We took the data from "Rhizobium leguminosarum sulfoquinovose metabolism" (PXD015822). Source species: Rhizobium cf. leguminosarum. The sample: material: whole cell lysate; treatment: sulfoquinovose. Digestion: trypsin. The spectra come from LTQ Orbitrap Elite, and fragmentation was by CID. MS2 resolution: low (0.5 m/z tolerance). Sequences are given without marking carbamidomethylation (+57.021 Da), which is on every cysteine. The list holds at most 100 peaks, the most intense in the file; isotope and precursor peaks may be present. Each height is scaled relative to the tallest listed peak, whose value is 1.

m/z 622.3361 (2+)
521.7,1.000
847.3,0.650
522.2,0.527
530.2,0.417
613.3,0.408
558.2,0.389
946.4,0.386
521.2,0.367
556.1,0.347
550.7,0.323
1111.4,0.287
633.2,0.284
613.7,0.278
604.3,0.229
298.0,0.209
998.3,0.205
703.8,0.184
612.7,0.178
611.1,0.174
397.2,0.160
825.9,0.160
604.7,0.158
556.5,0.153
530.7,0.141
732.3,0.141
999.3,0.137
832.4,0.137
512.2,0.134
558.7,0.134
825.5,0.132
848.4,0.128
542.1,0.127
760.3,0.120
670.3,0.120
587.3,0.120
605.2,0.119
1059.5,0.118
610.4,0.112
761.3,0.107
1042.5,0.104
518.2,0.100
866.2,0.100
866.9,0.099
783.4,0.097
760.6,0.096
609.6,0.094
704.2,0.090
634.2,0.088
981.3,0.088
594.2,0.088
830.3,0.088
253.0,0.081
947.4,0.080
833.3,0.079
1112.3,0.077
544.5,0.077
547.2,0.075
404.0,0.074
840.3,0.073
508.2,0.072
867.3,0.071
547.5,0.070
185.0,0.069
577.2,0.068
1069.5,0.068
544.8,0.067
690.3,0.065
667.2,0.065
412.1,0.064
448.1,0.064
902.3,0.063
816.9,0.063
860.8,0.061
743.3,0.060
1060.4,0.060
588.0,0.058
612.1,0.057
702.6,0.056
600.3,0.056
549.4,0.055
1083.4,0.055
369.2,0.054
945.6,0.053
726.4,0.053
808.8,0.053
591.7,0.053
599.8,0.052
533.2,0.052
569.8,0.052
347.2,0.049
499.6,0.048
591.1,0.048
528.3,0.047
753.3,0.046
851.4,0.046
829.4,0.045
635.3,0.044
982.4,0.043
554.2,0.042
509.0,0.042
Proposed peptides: {"AILVDVDNTQR": "firm, 99%"}
Modifications: none; Elemental formula: C52H90N16O19; Theoretical neutral mass: 1242.6568 Da; Share of listed intensity explained: 32%; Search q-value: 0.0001; From protein: FecR protein domain-containing protein (HLI17_27180, A0A7Y2R9N1)
Fragment assignments:
- b2, 185.0
- b3, 298.0
- a4, 369.2
- b4, 397.2
- y3, 404.0
- b5, 512.2
- y4, 518.2
- y9-H2O²⁺, 521.2
- y9²⁺, 530.2
- precursor-H2O²⁺, 613.3
- y5, 633.2
- y5 M+1, 634.2
- b7, 726.4
- y6, 732.3
- y7-NH3, 830.3
- b8, 840.3
- y7, 847.3
- y7 M+1, 848.4
- y8, 946.4
- y8 M+1, 947.4
- y9-NH3, 1042.5
- y9, 1059.5
- y9 M+1, 1060.4
- b10, 1069.5